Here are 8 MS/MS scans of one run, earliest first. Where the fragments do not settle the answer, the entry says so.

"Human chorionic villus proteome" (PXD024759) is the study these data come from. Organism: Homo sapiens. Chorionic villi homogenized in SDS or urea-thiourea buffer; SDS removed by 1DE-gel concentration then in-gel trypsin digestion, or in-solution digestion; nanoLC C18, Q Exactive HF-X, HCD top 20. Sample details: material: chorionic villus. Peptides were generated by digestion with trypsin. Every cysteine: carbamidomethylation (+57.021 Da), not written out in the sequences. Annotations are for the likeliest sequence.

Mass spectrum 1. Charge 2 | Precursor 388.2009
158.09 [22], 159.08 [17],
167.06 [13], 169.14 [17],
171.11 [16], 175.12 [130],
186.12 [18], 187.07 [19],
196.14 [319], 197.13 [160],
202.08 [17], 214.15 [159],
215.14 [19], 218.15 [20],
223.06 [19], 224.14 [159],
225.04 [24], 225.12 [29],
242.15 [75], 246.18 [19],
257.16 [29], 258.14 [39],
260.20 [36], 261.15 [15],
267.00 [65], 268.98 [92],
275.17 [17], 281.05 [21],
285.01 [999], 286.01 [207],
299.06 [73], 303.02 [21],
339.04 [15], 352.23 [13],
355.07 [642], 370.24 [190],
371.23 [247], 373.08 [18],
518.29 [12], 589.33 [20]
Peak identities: 175.12 -> y1, 518.29 -> y4, 589.33 -> y5, 187.07 -> b2, 158.09 -> y1-NH3, 159.08 -> a2
Possible sequences:
  ADAETLR (prob. 0.90)
Modified residues: none
Elemental formula: C31H54N10O13
Protein match: Annexin A5 (ANXA5, P08758)
Precursor neutral mass: 774.387 Da
Order not fixed by the main ion series: A1-D2, E4-L6

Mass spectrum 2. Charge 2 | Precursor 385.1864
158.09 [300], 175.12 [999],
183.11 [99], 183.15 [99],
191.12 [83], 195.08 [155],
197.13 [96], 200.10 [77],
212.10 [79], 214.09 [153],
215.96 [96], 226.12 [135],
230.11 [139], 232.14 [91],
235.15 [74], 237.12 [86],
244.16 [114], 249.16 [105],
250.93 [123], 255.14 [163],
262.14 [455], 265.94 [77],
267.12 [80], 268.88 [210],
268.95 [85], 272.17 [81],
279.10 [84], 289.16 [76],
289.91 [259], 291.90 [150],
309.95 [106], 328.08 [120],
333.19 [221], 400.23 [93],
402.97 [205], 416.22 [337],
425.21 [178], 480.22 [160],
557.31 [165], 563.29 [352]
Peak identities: 175.12 -> y1, 232.14 -> y2, 333.19 -> y3, 480.22 -> y4, 158.09 -> y1-NH3, 416.22 -> y4-CH4SO, 563.29 -> y5-CH4SO
Possible sequences:
  AAFM[Oxidation]TGR (prob. 0.98)
Modified residues: oxidation on M4
Elemental formula: C32H52N10O10S
Protein match: Steryl-sulfatase (STS, P08842)
Precursor neutral mass: 768.358 Da
Order not fixed by the main ion series: A1-F3

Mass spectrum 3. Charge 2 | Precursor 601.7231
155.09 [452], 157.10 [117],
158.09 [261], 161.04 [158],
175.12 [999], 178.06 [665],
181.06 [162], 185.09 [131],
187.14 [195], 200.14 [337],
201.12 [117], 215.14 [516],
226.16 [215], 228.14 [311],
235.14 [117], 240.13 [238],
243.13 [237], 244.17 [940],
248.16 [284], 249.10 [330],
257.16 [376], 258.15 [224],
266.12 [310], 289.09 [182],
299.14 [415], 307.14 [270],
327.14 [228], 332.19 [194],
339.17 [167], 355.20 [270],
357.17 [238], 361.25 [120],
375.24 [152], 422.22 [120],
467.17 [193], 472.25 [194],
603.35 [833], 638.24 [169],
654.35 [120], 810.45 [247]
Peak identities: 307.14 -> y2, 467.17 -> y3, 638.24 -> y5, 289.09 -> b2
Possible sequences:
  CQEFGNCCK (prob. 0.90)
Modified residues: only the fixed ones
Elemental formula: C46H71N15O17S3
Protein match: Uridylate-specific endoribonuclease (ENDOU, P21128)
Precursor neutral mass: 1201.432 Da
Order not fixed by the main ion series: C1-Q2, E3-F4, G5-N6, C8-K9

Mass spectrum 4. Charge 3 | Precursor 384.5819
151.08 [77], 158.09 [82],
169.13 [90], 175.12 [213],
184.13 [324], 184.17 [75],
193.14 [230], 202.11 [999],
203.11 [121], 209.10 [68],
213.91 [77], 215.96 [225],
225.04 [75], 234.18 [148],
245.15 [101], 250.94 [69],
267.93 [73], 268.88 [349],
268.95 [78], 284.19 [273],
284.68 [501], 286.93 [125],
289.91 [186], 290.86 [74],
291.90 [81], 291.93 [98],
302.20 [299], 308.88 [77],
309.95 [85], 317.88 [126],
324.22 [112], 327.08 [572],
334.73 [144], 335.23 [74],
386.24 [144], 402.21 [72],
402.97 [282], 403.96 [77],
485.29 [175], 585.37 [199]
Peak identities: no assignments
Possible sequences: not identified
Precursor neutral mass: 1150.724 Da

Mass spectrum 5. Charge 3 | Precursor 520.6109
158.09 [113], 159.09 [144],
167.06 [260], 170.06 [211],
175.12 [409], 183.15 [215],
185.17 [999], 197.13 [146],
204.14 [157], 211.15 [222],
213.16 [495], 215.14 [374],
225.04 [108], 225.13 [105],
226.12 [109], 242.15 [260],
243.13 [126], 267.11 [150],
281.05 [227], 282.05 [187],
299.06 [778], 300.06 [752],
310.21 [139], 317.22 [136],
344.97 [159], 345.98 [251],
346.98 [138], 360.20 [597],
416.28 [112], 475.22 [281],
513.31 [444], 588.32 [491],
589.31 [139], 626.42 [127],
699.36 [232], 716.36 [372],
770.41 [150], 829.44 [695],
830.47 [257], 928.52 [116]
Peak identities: 175.12 -> y1, 513.31 -> y4, 770.41 -> y7, 158.09 -> y1-NH3
Possible sequences:
  APLEHELAGEPQLR (prob. 0.60)
Precursor neutral mass: 1558.811 Da
Probable second peptide in the scan: IVLQIDNAR (2+), giving 213.16 -> b2, 360.20 -> y3, 475.22 -> y4, 716.36 -> y6, 928.52 -> y8

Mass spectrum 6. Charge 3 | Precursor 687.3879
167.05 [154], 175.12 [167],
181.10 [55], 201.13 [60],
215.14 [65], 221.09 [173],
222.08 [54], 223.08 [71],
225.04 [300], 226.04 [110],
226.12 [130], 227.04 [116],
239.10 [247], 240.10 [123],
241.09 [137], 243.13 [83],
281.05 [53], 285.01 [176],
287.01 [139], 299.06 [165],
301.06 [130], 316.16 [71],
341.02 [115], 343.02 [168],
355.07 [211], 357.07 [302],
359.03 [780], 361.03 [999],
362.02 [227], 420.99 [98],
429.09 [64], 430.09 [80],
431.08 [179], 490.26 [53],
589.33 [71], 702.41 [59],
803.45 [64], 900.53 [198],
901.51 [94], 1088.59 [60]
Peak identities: 175.12 -> y1, 490.26 -> y4, 589.33 -> y5, 702.41 -> y6, 1088.59 -> y10
Possible sequences:
  YTRKVPQVSTPTLVEVSR (prob. 0.90)
Modified residues: none
Elemental formula: C91H154N26O28
Protein match: Albumin (ALB, P02769)
Precursor neutral mass: 2059.142 Da
Order not fixed by the main ion series: Y1-V8, S9-T12, E15-S17

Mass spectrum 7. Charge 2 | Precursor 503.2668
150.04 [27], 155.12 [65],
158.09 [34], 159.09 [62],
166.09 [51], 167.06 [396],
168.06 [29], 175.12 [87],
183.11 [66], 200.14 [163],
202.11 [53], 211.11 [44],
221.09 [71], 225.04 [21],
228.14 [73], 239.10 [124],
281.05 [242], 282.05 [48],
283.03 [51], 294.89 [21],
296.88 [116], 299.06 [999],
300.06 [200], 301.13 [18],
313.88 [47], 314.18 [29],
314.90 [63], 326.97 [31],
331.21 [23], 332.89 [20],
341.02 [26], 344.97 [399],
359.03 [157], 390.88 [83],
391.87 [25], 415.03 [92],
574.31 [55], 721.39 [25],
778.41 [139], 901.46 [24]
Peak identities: 175.12 -> y1, 331.21 -> y3, 574.31 -> y5, 721.39 -> y6, 778.41 -> y7, 228.14 -> b2, 158.09 -> y1-NH3, 314.18 -> y3-NH3, 211.11 -> b2-NH3, 200.14 -> a2, 159.09 -> W immonium
Possible sequences:
  NLGFGWGVR (prob. 0.99)
Modified residues: none
Elemental formula: C47H68N14O11
Protein match: Cholesterol side-chain cleavage enzyme, mitochondrial (CYP11A1, P05108)
Precursor neutral mass: 1004.519 Da
Order not fixed by the main ion series: N1-L2, G5-W6, G7-V8

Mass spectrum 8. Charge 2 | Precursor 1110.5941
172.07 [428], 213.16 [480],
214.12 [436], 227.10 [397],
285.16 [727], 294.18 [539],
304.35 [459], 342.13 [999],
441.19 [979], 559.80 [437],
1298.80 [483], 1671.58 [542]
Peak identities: 294.18 -> y2, 285.16 -> b3
Possible sequences:
  LGNVESVYVIDPEDVALLFK (prob. 0.60)
Precursor neutral mass: 2219.174 Da